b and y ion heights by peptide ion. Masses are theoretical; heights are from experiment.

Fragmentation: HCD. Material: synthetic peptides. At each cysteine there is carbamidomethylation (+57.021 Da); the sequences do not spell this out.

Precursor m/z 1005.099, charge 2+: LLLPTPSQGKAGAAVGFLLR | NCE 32
175.119 18 y1
227.175 72 b2
288.203 2 y2
340.259 17 b3
605.377 9 y5
704.445 3 y6
736.423 85 y15^2
775.482 6 y7
786.946 10 y16^2
835.473 100 y17^2
846.520 3 y8
892.015 34 y18^2
903.541 20 y9
974.578 32 y10
1035.620 7 b10
1102.673 7 y11
1159.695 22 y12
1287.753 3 y13
1374.785 4 y14
1471.838 26 y15
1669.938 13 y17

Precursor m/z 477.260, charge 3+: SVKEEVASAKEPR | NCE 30
175.119 9 y1
187.108 17 b2
265.158 5 y4^2
272.172 65 y2
300.677 6 y5^2
344.193 14 y6^2
372.200 3 b7^2
379.711 11 y7^2
401.214 14 y3
429.246 7 y8^2
493.767 13 y9^2
529.309 17 y4
558.288 41 y10^2
573.288 10 b5
579.804 13 b11^2
600.346 15 y5
622.336 100 y11^2
672.356 10 b6
687.378 24 y6
743.393 5 b7
758.416 18 y7
857.484 6 y8
901.463 3 b9
986.527 4 y9
1115.569 4 y10

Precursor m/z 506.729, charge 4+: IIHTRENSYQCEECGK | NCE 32
147.113 35 y1
204.134 41 y2
227.175 14 b2
364.165 71 y3
364.234 12 b3
391.644 9 y6^2
432.738 18 b7^2
476.254 100 b8^2
493.208 88 y4
557.786 51 b9^2
621.815 66 b10^2
622.250 35 y5
782.281 38 y6
951.501 17 b8

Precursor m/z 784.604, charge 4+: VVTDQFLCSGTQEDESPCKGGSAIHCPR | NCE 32
175.119 39 y1
199.144 100 b2
272.172 45 y2
285.134 12 y4^2
300.192 16 b3
432.202 42 y3
476.227 14 y13^3
543.277 16 b5
569.261 72 y4
621.795 12 y11^2
643.284 15 y17^3
670.322 92 y12^2
682.345 18 y5
690.346 37 b6
695.974 17 y19^3
713.838 74 y13^2
753.382 27 y6
778.328 88 y21^3
816.023 19 y22^3
835.872 74 y15^2
840.414 19 y7
897.436 37 y8
900.394 94 y16^2
954.457 60 y9
963.460 17 b8
964.423 43 y17^2
1014.947 25 y18^2
1043.458 55 y19^2
1086.974 96 y20^2
1166.989 78 y21^2
1223.531 32 y22^2
1339.636 36 y12

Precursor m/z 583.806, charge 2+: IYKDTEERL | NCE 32
277.155 6 b2
288.203 5 y2
417.246 12 y3
445.733 57 y7^2
518.259 4 b8^2
520.277 4 b4
527.264 41 y8^2
546.288 5 y4
647.336 38 y5
762.363 100 y6
890.458 83 y7
1053.521 24 y8

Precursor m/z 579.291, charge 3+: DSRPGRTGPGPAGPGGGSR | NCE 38
175.119 15 y1
203.066 4 b2
265.638 10 y6^2
294.148 5 y7^2
335.175 4 b6^2
359.167 15 b3
376.194 3 y4
378.193 9 y9^2
406.704 2 y10^2
414.210 2 b8^2
433.215 13 y5
455.230 4 y11^2
491.247 5 b10^2
513.242 3 b5
530.268 24 y6
534.265 1 y13^2
575.292 3 b12^2
587.290 38 y7
603.802 17 b13^2
612.316 2 y14^2
640.826 4 y15^2
652.329 4 b14^2
658.327 21 y8
680.839 17 b15^2
689.353 100 y16^2
709.350 7 b16^2
737.861 9 b17^2
755.379 18 y9
781.377 6 b18^2
812.401 14 y10
909.454 7 y11
966.475 5 y12
1067.523 5 y13

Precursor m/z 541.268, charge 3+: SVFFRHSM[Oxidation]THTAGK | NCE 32
147.113 24 y1
187.108 24 b2
204.134 21 y2
275.171 13 y3
376.219 13 y4
431.222 6 b7^2
571.280 11 y10^2
614.326 6 y6
644.814 21 y11^2
674.317 8 b11^2
709.835 24 b12^2
718.349 100 y12^2
848.393 6 y8

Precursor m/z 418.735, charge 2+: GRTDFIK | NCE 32
147.113 91 y1
260.197 10 y2
430.204 76 b4
522.292 7 y4
577.273 100 b5
690.357 30 b6

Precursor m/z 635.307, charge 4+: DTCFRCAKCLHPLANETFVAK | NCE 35
147.113 100 y1
217.082 22 b2
218.150 60 y2
317.218 21 y3
464.287 11 y4
483.878 7 b11^3
516.229 3 b12^3
545.301 18 y10^2
565.334 17 y5
613.830 4 y11^2
615.617 6 b15^3
658.631 6 b16^3
694.377 7 y6
721.371 9 y18^3
725.313 90 b11^2
774.715 17 y19^3
808.420 15 y7
865.900 5 b14^2
879.457 34 y8
922.921 6 b15^2
987.443 7 b16^2
992.541 9 y9
1089.594 7 y10

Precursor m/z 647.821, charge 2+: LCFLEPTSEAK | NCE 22
147.113 1 y1
218.150 3 y2
274.122 64 b2
347.193 1 y3
421.190 26 b3
434.225 1 y4
511.264 3 y9^2
534.274 11 b4
535.272 1 y5
591.279 27 y10^2
632.325 47 y6
663.317 15 b5
761.368 31 y7
861.417 1 b7
874.452 34 y8
948.450 1 b8
1021.520 100 y9
1077.492 2 b9
1148.529 2 b10
1181.551 3 y10

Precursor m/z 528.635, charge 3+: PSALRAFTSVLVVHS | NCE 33
106.050 5 y1
185.092 18 b2
243.109 100 y2
256.129 4 b3
263.161 2 b5^2
298.679 4 b6^2
342.177 29 y3
372.214 10 b7^2
422.737 11 b8^2
441.246 16 y4
466.253 21 b9^2
515.788 30 b10^2
525.314 3 b5
554.330 27 y5
572.330 31 b11^2
596.352 3 b6
608.346 4 y11^2
621.864 6 b12^2
653.398 7 y6
664.888 5 y12^2
700.406 27 y13^2
740.430 8 y7
743.420 9 b7
743.922 65 y14^2
841.478 3 y8
844.468 6 b8
931.500 13 b9
1030.568 18 b10
1143.652 13 b11
1242.720 6 b12

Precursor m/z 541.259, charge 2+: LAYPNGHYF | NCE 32
166.086 35 y1
185.128 40 b2
367.666 27 y6^2
449.198 16 y7^2
466.208 12 y3
523.230 7 y4
637.273 10 y5
734.326 100 y6
897.389 34 y7
968.426 10 y8

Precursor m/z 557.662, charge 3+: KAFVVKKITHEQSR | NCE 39
175.119 42 y1
200.139 6 b2
328.659 31 y5^2
347.208 15 b3
379.183 27 y6^2
390.210 29 y3
435.725 8 y7^2
446.276 8 b4
499.773 38 y8^2
519.252 51 y4
545.345 8 b5
563.820 54 y9^2
613.354 46 y10^2
656.311 53 y5
662.888 21 y11^2
736.423 33 y12^2
757.359 96 y6
771.941 32 y13^2
870.443 100 y7
998.538 81 y8
1126.633 35 y9
1225.701 13 y10